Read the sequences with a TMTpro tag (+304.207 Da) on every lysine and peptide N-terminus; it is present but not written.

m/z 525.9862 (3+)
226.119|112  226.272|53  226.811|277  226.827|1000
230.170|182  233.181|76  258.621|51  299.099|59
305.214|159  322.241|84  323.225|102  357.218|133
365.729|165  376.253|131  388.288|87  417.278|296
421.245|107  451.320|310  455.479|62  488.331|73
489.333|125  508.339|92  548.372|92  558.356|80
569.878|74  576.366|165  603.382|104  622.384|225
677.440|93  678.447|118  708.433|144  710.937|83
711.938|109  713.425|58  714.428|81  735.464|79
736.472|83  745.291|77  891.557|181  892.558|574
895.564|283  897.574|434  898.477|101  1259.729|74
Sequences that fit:
* IASHQLNGK	almost certain
Mods: only the fixed ones; Calculated mass: 1574.9390 Da; Precursor mass error: -1.4 ppm; Intensity explained: 23%; Bonds covered: 7 of 8; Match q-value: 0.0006; Species: Bdellovibrio bacteriovorus; Measured neutral mass: 1574.937 Da
Ions assigned: 451.320 [y1]; 508.339 [y2]; 622.384 [y3]; 735.464 [y4]; 489.333 [b2]; 576.366 [b3]; 713.425 [b4]; 357.218 [b4^2+]; 421.245 [b5^2+]; 558.356 [b3-H2O]; 548.372 [a3]; 305.214 [intact tag]

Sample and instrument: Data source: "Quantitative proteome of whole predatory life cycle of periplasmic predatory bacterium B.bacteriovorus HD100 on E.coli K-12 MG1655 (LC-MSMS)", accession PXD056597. Origin (species): Bdellovibrio bacteriovorus HD100. The sample: strain: HD100 and K-12 MG1655; material: cell pellet; genotype: wild type; medium: Ca/HEPES buffer. The digesting enzyme was trypsin. The instrument used was Orbitrap Fusion Lumos.